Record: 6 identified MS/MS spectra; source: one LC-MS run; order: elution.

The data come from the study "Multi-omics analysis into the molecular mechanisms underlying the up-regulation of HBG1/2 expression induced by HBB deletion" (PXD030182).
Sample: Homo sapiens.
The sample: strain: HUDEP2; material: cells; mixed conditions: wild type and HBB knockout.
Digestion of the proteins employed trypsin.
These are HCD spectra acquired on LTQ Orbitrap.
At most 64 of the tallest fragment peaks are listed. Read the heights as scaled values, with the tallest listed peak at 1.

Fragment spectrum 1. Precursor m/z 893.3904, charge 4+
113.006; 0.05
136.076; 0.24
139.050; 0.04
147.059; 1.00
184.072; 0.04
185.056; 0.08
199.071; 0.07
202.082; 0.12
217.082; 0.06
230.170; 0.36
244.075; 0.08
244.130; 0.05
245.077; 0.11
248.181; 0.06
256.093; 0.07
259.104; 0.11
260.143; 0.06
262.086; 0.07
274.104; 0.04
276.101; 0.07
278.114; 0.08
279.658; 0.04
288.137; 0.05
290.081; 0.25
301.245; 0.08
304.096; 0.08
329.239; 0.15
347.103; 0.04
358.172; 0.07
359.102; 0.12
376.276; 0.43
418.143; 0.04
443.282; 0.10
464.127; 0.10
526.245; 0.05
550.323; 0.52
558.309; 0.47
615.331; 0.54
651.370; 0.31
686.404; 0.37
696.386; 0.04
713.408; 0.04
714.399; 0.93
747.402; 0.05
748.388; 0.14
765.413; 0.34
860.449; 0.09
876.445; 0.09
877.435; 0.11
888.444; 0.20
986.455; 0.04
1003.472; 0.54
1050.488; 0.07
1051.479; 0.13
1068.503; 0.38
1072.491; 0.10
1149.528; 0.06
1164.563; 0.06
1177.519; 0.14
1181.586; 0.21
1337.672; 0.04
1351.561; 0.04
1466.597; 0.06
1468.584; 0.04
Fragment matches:
376.276: y1
550.323: y2
651.370: y3
765.413: y4
1068.503: y6
1181.586: y7
1337.672: y9
329.239: b1
443.282: b2
558.309: b3
615.331: b4
714.399: b5
888.444: b6
1003.472: b7
1177.519: b8
1351.561: b9
1466.597: b10
747.402: y4-H2O
748.388: y4-NH3
876.445: y5-H2O
877.435: y5-NH3
1050.488: y6-H2O
1051.479: y6-NH3
526.245: y6-NH3++
1164.563: y7-NH3
696.386: b5-H2O
986.455: b7-NH3
301.245: a1
686.404: a5
860.449: a6
1149.528: a8
184.072: NS-H2O internal
199.071: TD-H2O internal
202.082: NS internal
217.082: TD internal
244.130: SGV internal
245.077: DE internal
256.093: DGT-H2O internal
259.104: NSG internal
260.143: IC[+71.0371]-CO internal
262.086: C[+71.0371]D-CO internal
274.104: DGT internal
276.101: TC[+71.0371] internal
278.114: YN internal
288.137: IC[+71.0371] internal
290.081: C[+71.0371]D internal
304.096: C[+71.0371]E internal
347.103: C[+71.0371]DG internal
358.172: NSGV internal
418.143: C[+71.0371]EN internal
464.127: C[+71.0371]DC[+71.0371] internal
136.076: imm. Y
230.170: whole tag
Sequence: [+229.1629]-VNDGVC[+71.0371]DC[+71.0371]C[+71.0371]DGTDEYNSGVIC[+71.0371]ENTC[+71.0371]K[+229.1629] isolated at M+1 85%; alternatively [+229.1629]-VNDGVC[+71.0371]DC[+71.0371]C[+71.0371]DGTDEYN[+0.9840]SGVIC[+71.0371]ENTC[+71.0371]K[+229.1629] 5%
Either deamidation, or the instrument picked a heavier isotope.
From protein: Glucosidase 2 subunit beta (PRKCSH, P14314)
Position in protein: 92-117
Measured neutral mass: 3569.532 Da (M+1 peak)

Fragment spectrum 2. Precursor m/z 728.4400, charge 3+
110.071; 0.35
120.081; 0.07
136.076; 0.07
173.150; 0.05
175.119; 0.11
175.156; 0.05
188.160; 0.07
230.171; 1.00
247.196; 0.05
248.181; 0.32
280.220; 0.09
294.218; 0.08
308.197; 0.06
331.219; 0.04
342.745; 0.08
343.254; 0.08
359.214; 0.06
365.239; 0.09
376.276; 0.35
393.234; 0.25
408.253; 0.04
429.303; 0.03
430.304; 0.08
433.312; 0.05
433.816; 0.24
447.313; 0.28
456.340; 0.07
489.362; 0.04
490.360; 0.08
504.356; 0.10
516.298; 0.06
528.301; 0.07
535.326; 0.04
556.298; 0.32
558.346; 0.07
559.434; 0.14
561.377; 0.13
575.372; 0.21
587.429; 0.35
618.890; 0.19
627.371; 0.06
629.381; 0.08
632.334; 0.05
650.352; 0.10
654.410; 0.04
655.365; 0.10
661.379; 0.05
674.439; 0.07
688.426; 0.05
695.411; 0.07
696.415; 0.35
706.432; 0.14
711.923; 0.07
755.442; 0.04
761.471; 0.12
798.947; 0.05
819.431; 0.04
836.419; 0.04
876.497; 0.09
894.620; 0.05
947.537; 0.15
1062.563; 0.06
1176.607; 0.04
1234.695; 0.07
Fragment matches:
376.276: y1
447.313: y2
575.372: y3
674.439: y4
761.471: y5
876.497: y6
947.537: y7
1062.563: y8
1176.607: y9
798.947: y13++
587.429: b1
294.218: b1++
342.745: b2++
894.620: b4
504.356: b5++
561.377: b6++
618.890: b7++
654.410: b8++
711.923: b9++
755.442: b10++
429.303: y2-H2O
558.346: y3-NH3
559.434: a1
308.197: PPL internal
535.326: PPLLN internal
650.352: PPLLNN[Deamidated] internal
230.171: whole tag
Sequence: [TMT6plex]-K[TMT6plex]PPLLNN[Deamidated]ADSVQAK[TMT6plex] 99%
Modified residues: a TMT 6/10/11-plex tag on the N-terminus, a TMT 6/10/11-plex tag on K1, deamidation on N7 and a TMT 6/10/11-plex tag on K14
From protein: Poly [ADP-ribose] polymerase 1 (PARP1, P09874)
Position in protein: 748-761
Measured neutral mass: 2182.298 Da

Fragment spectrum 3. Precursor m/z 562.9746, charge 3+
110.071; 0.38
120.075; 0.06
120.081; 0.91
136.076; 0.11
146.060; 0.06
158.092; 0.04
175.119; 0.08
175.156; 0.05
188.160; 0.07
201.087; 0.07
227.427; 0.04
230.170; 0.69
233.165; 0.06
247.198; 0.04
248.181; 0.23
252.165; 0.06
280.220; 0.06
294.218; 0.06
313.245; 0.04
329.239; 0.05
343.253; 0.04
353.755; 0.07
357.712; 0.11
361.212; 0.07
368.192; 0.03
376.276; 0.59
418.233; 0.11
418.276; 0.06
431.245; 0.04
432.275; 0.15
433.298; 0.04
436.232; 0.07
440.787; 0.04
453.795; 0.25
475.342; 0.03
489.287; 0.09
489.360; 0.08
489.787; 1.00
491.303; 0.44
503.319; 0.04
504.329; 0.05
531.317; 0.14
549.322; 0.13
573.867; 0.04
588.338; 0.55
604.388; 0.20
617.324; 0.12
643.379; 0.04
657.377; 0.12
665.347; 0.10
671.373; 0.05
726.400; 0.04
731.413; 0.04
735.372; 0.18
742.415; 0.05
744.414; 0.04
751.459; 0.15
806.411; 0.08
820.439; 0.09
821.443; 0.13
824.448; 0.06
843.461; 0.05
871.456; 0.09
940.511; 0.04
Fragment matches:
376.276: y1
491.303: y2
604.388: y3
751.459: y4
361.212: b1
418.233: b2
531.317: b3
588.338: b4
735.372: b5
806.411: b6
671.373: b5-CH4SO
742.415: b6-CH4SO
871.456: b7-CH4SO
503.319: a3
843.461: prec++
120.081: imm. F
230.170: whole tag
Sequence: [TMT6plex]-MGIGM[Oxidation]AEFLDK[TMT6plex] isolated at M+1 99%
Modified residues: a TMT 6/10/11-plex tag on the N-terminus, oxidation on M5 and a TMT 6/10/11-plex tag on K11
From protein: Squalene synthase (FDFT1, P37268)
Position in protein: 150-160
Measured neutral mass: 1685.902 Da (M+1 peak)

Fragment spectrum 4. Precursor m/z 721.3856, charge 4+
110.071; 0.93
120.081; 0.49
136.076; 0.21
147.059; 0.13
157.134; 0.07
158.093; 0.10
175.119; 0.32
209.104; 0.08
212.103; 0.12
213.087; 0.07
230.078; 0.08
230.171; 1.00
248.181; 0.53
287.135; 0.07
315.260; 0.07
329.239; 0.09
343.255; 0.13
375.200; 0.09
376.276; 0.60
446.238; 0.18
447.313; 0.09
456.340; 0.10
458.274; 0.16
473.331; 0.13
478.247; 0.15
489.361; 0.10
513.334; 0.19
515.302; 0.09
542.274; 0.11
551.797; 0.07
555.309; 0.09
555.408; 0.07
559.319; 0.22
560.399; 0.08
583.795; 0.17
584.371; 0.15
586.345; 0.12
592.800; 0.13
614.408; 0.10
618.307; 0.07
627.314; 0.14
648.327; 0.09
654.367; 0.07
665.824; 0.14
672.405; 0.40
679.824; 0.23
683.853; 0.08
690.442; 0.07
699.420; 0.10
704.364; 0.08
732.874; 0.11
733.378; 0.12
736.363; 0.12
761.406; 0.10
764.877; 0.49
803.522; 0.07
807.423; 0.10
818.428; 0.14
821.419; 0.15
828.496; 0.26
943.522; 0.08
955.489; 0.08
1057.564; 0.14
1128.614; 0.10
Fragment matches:
175.119: y1
375.200: y3
446.238: y4
559.319: y5
672.405: y6
828.496: y8
943.522: y9
1057.564: y10
648.327: b4
761.406: b5
818.428: b6
955.489: b7
478.247: b7++
542.274: b9++
592.800: b10++
679.824: b11++
736.363: b12++
764.877: b13++
821.419: b14++
158.093: y1-NH3
287.135: y2-NH3
583.795: b10-H2O++
209.104: HA internal
230.078: ND internal
110.071: imm. H
230.171: whole tag
Sequence: [+229.1629]-AM[+15.9949]EAIGHAGTC[+71.0371]LGILANDGVLLAAER 90%
From protein: Proteasome subunit alpha type-4 (PSMA4, P25789)
Position in protein: 24-49
Measured neutral mass: 2881.513 Da

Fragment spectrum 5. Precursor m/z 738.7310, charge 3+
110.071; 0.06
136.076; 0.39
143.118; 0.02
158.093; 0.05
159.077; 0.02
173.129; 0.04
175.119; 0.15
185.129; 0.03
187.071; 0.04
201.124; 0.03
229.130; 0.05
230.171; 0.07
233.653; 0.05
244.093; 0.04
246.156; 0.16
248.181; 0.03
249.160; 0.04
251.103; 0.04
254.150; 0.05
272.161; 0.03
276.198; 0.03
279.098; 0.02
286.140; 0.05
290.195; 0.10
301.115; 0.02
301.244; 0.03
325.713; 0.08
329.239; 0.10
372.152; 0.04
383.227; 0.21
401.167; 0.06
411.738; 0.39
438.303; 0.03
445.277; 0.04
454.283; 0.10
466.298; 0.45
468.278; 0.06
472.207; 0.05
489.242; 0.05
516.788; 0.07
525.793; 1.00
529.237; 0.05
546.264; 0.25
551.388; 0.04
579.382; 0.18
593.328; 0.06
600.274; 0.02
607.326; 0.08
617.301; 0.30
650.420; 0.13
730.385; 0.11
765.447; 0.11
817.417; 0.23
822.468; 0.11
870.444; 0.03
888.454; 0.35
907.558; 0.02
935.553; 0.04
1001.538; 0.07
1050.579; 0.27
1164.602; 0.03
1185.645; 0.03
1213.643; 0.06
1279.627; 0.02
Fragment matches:
175.119: y1
246.156: y2
489.242: y5
546.264: y6
617.301: y7
730.385: y8
817.417: y9
888.454: y10
1001.538: y11
1164.602: y12
1279.627: y13
329.239: b1
466.298: b2
233.653: b2++
579.382: b3
290.195: b3++
650.420: b4
325.713: b4++
765.447: b5
383.227: b5++
822.468: b6
411.738: b6++
935.553: b7
468.278: b7++
1050.579: b8
525.793: b8++
1213.643: b9
607.326: b9++
158.093: y1-NH3
229.130: y2-NH3
529.237: y6-NH3
600.274: y7-NH3
870.444: y10-H2O
516.788: b8-H2O++
301.244: a1
438.303: a2
551.388: a3
907.558: a7
1185.645: a9
159.077: AS internal
173.129: SL-CO internal
185.129: IA internal
187.071: AD internal
201.124: SL internal
244.093: ADG internal
251.103: DY-CO internal
254.150: IAS-H2O internal
272.161: IAS internal
279.098: DY internal
286.140: DGL internal
301.115: GGGE internal
401.167: DGLD internal
110.071: imm. H
136.076: imm. Y
230.171: whole tag
Sequence: [TMT6plex]-VHIADGLDYIASLAGGGEAR 99%
Modified residues: a TMT 6/10/11-plex tag on the N-terminus
From protein: eEF1A lysine and N-terminal methyltransferase (METTL13, Q8N6R0)
Position in protein: 547-566
Measured neutral mass: 2213.171 Da

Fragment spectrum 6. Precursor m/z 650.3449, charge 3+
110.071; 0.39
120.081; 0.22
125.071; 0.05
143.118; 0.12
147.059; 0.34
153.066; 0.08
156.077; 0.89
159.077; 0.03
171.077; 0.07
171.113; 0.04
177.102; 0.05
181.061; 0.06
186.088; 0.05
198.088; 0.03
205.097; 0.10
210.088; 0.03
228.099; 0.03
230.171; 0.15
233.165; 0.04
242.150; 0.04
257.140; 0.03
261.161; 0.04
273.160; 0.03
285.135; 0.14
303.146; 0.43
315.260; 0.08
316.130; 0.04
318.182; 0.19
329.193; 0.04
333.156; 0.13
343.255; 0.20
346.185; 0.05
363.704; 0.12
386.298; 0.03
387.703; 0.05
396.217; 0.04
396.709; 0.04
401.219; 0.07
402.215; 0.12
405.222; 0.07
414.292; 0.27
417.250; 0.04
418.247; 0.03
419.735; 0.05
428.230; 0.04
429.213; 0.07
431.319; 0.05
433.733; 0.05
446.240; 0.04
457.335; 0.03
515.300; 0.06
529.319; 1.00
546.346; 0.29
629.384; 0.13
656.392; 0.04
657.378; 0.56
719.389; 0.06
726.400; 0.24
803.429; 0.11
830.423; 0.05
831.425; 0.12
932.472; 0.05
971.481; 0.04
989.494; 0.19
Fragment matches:
156.077: y1
303.146: y2
402.215: y3
515.300: y4
719.389: y6
343.255: b1
414.292: b2
529.319: b3
657.378: b4
831.425: b5
932.472: b6
989.494: b7
285.135: y2-H2O
830.423: y7-NH3
971.481: b7-H2O
315.260: a1
386.298: a2
629.384: a4
803.429: a5
143.118: GL-CO internal
159.077: TG internal
171.113: GL internal
177.102: GF-CO internal
186.088: QG internal
205.097: GF internal
233.165: FL-CO internal
242.150: LQ internal
261.161: FL internal
318.182: GFL internal
333.156: QGF internal
417.250: GFLV internal
446.240: LQGF internal
110.071: imm. H
120.081: imm. F
230.171: whole tag
Sequence: [+229.1629]-LADQC[+71.0371]TGLQGFLVFH 90%
Measured neutral mass: 1948.013 Da